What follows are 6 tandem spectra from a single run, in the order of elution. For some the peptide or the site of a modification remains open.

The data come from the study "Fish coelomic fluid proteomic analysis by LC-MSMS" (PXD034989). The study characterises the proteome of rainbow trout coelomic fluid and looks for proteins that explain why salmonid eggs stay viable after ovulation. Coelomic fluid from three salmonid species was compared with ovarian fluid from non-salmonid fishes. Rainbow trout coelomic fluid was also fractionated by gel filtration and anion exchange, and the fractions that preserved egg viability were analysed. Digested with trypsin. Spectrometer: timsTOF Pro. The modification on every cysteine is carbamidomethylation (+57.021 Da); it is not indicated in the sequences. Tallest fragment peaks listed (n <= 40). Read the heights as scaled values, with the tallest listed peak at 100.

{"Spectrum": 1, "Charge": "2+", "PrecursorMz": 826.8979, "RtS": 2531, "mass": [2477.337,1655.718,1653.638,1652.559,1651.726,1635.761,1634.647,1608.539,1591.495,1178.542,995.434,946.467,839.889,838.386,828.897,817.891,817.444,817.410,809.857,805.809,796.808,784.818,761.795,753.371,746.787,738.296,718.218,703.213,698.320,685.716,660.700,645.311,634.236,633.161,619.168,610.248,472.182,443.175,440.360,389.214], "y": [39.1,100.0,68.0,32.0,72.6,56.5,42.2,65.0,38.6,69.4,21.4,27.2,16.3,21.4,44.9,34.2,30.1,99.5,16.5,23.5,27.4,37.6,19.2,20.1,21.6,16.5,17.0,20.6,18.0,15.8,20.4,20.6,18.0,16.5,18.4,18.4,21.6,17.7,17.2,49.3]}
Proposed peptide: VVFEMTEGGSQVQNK (0.90)
Precursor mass error: -3.8 ppm
Bonds covered: 4 of 14
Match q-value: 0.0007
Residues the ladder does not order: V1-E4, M5-T6, G8-V12, Q13-K15
Peak annotations:
y3 389.21
y8 817.41
prec-H2O 2+ 817.89
y9 946.47
y11 1178.54

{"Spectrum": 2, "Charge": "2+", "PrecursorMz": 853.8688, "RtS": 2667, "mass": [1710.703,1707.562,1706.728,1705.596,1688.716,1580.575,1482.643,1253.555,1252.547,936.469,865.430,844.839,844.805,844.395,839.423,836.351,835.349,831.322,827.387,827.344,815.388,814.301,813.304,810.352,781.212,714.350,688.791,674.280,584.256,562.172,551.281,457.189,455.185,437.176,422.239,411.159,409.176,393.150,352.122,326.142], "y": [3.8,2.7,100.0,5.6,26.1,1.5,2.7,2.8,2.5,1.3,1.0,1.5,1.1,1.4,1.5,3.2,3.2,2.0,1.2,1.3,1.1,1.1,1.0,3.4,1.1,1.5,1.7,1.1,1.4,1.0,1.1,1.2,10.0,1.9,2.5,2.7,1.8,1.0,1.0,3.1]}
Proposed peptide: SHTEPYYDYEGAFK (0.90)
Precursor mass error: -1.7 ppm
Bonds covered: 7 of 13
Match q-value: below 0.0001
Residues the ladder does not order: P5-D8, G11-K14
Peak annotations:
b3 326.14
y4 422.24
b4-H2O 437.18
b4 455.19
y5 551.28
y6 714.35
y13 2+ 810.35
y10 1252.55
y10 isotope 1253.56
y12 1482.64
prec 1706.73

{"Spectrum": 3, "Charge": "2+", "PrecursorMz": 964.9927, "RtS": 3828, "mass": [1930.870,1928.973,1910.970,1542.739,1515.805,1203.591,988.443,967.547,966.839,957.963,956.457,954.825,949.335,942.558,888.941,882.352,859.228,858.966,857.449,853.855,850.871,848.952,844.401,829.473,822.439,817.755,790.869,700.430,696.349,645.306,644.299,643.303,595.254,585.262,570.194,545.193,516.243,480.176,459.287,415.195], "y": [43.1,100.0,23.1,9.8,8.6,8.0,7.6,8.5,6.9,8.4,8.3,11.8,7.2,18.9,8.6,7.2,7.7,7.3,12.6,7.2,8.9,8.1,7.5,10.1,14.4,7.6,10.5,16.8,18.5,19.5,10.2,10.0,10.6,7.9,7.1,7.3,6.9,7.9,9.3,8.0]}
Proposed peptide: SQAQEVSEQLELQAGALK (0.90)
Precursor mass error: -7.4 ppm
Bonds covered: 7 of 17
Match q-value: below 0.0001
Residues the ladder does not order: S1-Q2, A3-Q4, E5-V6, S7-Q9, L12-Q13, A14-K18
Peak annotations:
b4 415.20
y5 459.29
b6 643.30
y7 700.43
y8 829.47
y16 2+ 857.45
y9 942.56
prec 1928.97

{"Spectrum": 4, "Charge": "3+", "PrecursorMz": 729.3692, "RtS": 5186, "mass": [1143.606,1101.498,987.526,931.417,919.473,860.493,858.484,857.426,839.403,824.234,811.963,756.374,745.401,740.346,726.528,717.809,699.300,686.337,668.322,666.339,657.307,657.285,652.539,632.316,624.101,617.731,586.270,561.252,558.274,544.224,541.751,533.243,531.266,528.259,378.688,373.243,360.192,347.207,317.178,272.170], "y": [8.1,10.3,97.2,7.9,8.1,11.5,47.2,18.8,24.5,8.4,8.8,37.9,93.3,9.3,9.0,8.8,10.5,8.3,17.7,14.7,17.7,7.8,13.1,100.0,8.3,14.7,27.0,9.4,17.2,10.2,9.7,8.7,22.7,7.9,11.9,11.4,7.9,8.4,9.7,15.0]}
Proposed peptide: IEDDIAVTADGVELLTCVPR (0.99)
Precursor mass error: -3.6 ppm
Bonds covered: 11 of 19
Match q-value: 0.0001
Residues the ladder does not order: I1-I5, A9-D10, G11-V12, C17-V18, P19-R20
Peak annotations:
y2 272.17
y4 531.27
a5 558.27
b5 586.27
y5 632.32
b6 657.31
y6 745.40
b7 756.37
b8 857.43
y7 858.48
y8 987.53
y10 1143.61

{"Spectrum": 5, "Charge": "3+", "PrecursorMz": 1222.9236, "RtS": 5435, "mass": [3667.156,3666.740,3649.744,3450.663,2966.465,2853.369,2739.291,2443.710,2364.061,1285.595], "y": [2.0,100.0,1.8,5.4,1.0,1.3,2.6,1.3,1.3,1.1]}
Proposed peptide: TDPCEVILGITLEETECHIVNPKPLDQCETR (0.60); another sequence or form (0.40)
Peak annotations:
y23 2739.29
y29 3450.66
prec 3666.74

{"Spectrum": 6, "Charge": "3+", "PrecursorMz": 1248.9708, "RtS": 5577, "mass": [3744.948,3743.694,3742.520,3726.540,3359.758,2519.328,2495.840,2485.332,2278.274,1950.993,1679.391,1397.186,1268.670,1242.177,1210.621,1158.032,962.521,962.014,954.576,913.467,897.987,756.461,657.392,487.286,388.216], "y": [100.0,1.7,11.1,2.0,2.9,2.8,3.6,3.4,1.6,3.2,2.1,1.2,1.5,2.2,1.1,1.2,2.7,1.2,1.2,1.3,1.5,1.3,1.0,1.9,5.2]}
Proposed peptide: IHVEVQQDLFSNGELIQPSGLTLGGCPVVGLVPGSK (0.90)
Precursor mass error: -17.4 ppm
Bonds covered: 10 of 35
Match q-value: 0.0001
Residues the ladder does not order: I1-F10, S11-G13, E14-I16, P18-L23, G24-C26, P27-V28, G30-L31, P33-K36
Peak annotations:
y4 388.22
y5 487.29
y7 657.39
y8 756.46
y19 2+ 897.99
y20 2+ 962.01
y20 2+ isotope 962.52
y26 2+ 1268.67
b26 2+ 1397.19
b32 2+ 1679.39
b17 1950.99
y23 2278.27
b23 2519.33
prec 3744.95